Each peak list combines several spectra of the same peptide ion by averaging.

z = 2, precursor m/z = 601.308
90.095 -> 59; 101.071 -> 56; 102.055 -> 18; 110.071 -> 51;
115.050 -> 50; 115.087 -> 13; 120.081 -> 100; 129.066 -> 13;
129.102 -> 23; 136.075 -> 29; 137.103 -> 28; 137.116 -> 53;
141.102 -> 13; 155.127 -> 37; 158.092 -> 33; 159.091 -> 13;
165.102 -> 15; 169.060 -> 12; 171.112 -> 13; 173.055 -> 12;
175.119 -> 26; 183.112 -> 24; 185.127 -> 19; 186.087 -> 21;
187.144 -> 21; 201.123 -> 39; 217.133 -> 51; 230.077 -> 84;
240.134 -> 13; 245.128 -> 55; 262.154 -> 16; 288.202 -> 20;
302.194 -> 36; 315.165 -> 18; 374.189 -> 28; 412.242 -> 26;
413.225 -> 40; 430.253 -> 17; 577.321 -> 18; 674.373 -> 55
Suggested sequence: GGDLGQPFQFK(+8.01)
Chance of being right: 0.99
Other contenders: none found
PTMs: a heavy SILAC label on K11; Calculated monoisotopic mass: 1200.6019 Da; Backbone bonds with an ion: 7 of 10; Residues the ladder does not order: L4-Q6
Annotated peaks: 101.071 (Imm-Q), 115.050 (b(2)), 120.081 (Imm-F), 137.116 (y(1)-H2O), 155.127 (y(1)), 230.077 (b(3)), 302.194 (y(2)), 412.242 (y(3)-H2O), 413.225 (y(3)-NH3), 430.253 (y(3)), 577.321 (y(4)), 674.373 (y(5))

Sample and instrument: Derived from Escherichia coli. Fragmentation was carried out by HCD.